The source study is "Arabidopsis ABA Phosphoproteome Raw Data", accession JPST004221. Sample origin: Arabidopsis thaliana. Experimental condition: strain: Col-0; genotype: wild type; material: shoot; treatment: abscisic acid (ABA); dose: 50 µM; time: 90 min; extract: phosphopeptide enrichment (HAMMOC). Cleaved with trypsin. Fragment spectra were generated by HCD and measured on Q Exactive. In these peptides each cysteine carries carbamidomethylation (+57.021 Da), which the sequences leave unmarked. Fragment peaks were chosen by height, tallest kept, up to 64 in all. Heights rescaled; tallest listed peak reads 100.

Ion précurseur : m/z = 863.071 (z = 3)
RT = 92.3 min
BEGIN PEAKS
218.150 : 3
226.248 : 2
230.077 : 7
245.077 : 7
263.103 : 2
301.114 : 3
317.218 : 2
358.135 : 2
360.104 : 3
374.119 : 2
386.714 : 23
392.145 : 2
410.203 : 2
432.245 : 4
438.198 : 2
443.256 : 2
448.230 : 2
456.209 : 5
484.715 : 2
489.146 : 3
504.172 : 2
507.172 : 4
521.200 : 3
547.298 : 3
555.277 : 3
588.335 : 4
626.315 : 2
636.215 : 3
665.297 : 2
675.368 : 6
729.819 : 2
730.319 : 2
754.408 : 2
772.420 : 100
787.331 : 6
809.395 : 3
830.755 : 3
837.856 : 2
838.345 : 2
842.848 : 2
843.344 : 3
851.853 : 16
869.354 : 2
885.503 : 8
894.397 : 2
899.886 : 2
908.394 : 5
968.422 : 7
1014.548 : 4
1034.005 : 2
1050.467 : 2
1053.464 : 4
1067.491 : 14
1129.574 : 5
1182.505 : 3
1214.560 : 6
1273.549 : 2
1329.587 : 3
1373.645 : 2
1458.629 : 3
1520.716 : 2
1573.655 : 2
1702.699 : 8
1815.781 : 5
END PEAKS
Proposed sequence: N[+0.9840]NAGYPHNVVFDEDEIPSGVDVAK
Conf.: toss-up, 55%
Other contenders: NN[+0.9840]AGYPHNVVFDEDEIPSGVDVAK [toss-up, 45%]
Source protein: Plastocyanin major isoform, chloroplastic (DRT112, P42699)
Fragment matches for the first candidate:
BEGIN PEAKS
218.150 : 3 <y2>
226.248 : 2 <unassigned>
230.077 : 7 <b2>
245.077 : 7 <int(DE)>
263.103 : 2 <int(FD)>
301.114 : 3 <b3>
317.218 : 2 <y3>
358.135 : 2 <b4>
360.104 : 3 <int(DED)>
374.119 : 2 <int(EDE)>
386.714 : 23 <y8 2+>
392.145 : 2 <int(FDE)>
410.203 : 2 <unassigned>
432.245 : 4 <y4>
438.198 : 2 <unassigned>
443.256 : 2 <y9 2+>
448.230 : 2 <int(PHNV)>
456.209 : 5 <int(PSGVD)>
484.715 : 2 <b9 2+>
489.146 : 3 <int(DEDE)>
504.172 : 2 <b5-NH3>
507.172 : 4 <int(FDED)>
521.200 : 3 <b5>
547.298 : 3 <int(PHNVV)>
555.277 : 3 <int(PSGVDV)>
588.335 : 4 <y6>
626.315 : 2 <unassigned>
636.215 : 3 <unassigned>
665.297 : 2 <b12 2+>
675.368 : 6 <y7>
729.819 : 2 <b13 2+>
730.319 : 2 <b13 2+ iso1>
754.408 : 2 <y8-H2O>
772.420 : 100 <y8>
787.331 : 6 <b14 2+>
809.395 : 3 <unassigned>
830.755 : 3 <unassigned>
837.856 : 2 <unassigned>
838.345 : 2 <unassigned>
842.848 : 2 <b15-H2O 2+>
843.344 : 3 <b15-NH3 2+>
851.853 : 16 <b15 2+>
869.354 : 2 <b8>
885.503 : 8 <y9>
894.397 : 2 <unassigned>
899.886 : 2 <b16-NH3 2+>
908.394 : 5 <b16 2+>
968.422 : 7 <b9>
1014.548 : 4 <y10>
1034.005 : 2 <y19 2+>
1050.467 : 2 <b10-NH3>
1053.464 : 4 <unassigned>
1067.491 : 14 <b10>
1129.574 : 5 <y11>
1182.505 : 3 <unassigned>
1214.560 : 6 <b11>
1273.549 : 2 <unassigned>
1329.587 : 3 <b12>
1373.645 : 2 <y13>
1458.629 : 3 <b13>
1520.716 : 2 <y14>
1573.655 : 2 <b14>
1702.699 : 8 <b15>
1815.781 : 5 <b16>
END PEAKS